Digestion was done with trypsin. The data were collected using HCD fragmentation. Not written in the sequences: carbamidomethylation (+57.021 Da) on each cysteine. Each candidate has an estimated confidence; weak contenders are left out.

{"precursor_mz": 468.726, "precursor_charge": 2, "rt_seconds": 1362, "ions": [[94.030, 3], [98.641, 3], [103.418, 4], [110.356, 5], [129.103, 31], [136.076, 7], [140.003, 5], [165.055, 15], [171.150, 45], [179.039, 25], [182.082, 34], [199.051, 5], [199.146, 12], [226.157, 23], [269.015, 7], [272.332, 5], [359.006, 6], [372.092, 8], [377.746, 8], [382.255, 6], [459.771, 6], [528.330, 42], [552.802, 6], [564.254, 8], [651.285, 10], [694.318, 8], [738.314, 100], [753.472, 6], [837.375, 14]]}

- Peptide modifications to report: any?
  No, nothing to report.

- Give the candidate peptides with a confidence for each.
  VVSSCQEK (near certain)

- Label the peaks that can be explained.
  * 738.314 = y6
* 171.150 = a2
* 129.103 = y1-H2O
* 837.375 = y7
* 199.146 = b2
* 651.285 = y5
* 564.254 = y4

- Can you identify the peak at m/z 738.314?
  The ion at m/z 738.314 is y6, corresponding to the last 6 residues (SSCQEK), charge 1+.